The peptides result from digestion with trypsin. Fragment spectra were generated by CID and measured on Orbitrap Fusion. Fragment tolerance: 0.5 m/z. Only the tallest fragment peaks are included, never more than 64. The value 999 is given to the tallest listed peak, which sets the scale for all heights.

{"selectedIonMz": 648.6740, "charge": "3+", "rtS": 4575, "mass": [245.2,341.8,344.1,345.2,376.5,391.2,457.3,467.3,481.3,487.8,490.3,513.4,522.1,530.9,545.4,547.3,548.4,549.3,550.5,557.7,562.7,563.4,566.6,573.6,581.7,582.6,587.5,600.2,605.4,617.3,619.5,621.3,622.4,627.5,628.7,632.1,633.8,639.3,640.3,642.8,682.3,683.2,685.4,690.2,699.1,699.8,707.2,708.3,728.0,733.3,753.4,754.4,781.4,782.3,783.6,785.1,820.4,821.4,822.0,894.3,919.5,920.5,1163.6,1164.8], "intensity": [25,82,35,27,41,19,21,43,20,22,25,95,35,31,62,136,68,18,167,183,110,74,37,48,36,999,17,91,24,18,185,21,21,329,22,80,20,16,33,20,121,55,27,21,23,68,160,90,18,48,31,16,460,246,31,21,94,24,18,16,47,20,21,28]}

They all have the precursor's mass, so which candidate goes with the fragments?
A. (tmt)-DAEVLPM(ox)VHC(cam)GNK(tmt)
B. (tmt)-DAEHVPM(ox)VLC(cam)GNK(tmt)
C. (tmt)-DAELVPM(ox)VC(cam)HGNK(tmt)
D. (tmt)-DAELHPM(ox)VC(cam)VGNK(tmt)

B, namely (tmt)-DAEHVPM(ox)VLC(cam)GNK(tmt).

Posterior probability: 99%
Peak identities: [(341.8, "b4²⁺"), (490.3, "y2"), (513.4, "b7²⁺"), (545.4, "b3"), (547.3, "y3"), (562.7, "b8²⁺"), (582.6, "y8²⁺"), (619.5, "b9²⁺"), (632.1, "y9²⁺"), (682.3, "b4"), (683.2, "b4 13C"), (707.2, "y4"), (708.3, "y4 13C"), (753.4, "a5"), (781.4, "b5"), (782.3, "b5 13C"), (820.4, "y5"), (821.4, "y5 13C"), (919.5, "y6"), (920.5, "y6 13C"), (1163.6, "y8")]